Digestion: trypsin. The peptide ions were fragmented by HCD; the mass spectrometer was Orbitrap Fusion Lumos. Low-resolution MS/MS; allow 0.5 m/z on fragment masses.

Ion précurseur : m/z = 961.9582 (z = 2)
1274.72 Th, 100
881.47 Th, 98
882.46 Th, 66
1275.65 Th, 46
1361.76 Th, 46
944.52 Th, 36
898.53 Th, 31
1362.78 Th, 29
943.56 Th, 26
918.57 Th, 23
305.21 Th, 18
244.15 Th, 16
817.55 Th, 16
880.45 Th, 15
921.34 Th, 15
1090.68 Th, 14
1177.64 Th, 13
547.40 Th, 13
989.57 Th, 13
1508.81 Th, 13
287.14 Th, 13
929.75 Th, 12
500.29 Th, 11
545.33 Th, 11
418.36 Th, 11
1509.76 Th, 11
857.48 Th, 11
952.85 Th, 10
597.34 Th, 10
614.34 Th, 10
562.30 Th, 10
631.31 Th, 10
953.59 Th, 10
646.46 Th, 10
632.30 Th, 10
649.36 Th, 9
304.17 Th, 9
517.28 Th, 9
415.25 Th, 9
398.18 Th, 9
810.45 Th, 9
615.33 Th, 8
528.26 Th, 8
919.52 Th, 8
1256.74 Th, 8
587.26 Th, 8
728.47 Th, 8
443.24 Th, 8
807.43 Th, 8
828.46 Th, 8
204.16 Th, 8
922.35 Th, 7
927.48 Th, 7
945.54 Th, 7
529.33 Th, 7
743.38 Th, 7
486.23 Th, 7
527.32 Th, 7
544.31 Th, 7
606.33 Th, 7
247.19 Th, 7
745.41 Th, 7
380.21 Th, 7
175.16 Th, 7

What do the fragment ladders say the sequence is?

Neutral precursor mass: 1921.902 Da, from m/z 961.9582 at charge 2+.

Reading the y ions from the C-terminus, with water plus a proton (19.018) as the start:
y2 204.16: +185.14 = tentatively A + N, or G + K/Q, order unknown
y3 305.21: +101.05 = T
y4 418.36: +113.15 = L/I
y5 547.40: +129.04 = E
y6 646.46: +99.06 = V
y8 817.55: +171.09 = tentatively G + N, order unknown
y9 918.57: +101.02 = T
y10 989.57: +71.00 = A
y11 1090.68: +101.11 = T
y12 1177.64: +86.96 = S
y13 1274.72: +97.08 = P
y14 1361.76: +87.04 = S
y15 1508.81: +147.05 = F
From the final y ion to the full peptide (MH+): 414.10 = an open gap

b fragments, read from the N-terminus, starting with one proton (1.007):
b(n) 287.14: +286.13 = an open gap
b(n) 415.25: +128.11 = K/Q
b(n) 562.30: +147.05 = F
b(n) 649.36: +87.06 = S

Result: [gap 286.13](K/Q)FSPSTAT[gap 171.09]VELT[gap 185.14], incomplete where a mass is shown. L is written for L/I.

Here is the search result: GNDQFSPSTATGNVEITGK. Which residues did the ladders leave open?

286.13 Da is GND, whose residues add up to 286.091.
171.09 Da is GN, whose residues add up to 171.064.
185.14 Da is GK, whose residues add up to 185.116.
Peptide mass: 1921.902 Da (calculated).

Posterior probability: 99%
Ions assigned: y13 1274.72, y13 13C 1275.65, y14 1361.76, y14 13C 1362.78, y9 918.57, y3 305.21, y8 817.55, y11 1090.68, y12 1177.64, y5 547.40, y10 989.57, y15 1508.81, b3 287.14, b5-NH3 545.33, y4 418.36, y15 13C 1509.76, parent-H2O^2+ 952.85, b5 562.30, b6-H2O 631.31, y6 646.46, b6 649.36, b4 415.25, b4-NH3 398.18, y9 13C 919.52, y13-H2O 1256.74, b7-H2O 728.47, y2 204.16, y7-NH3 743.38, y10-H2O^2+ 486.23, b5-H2O 544.31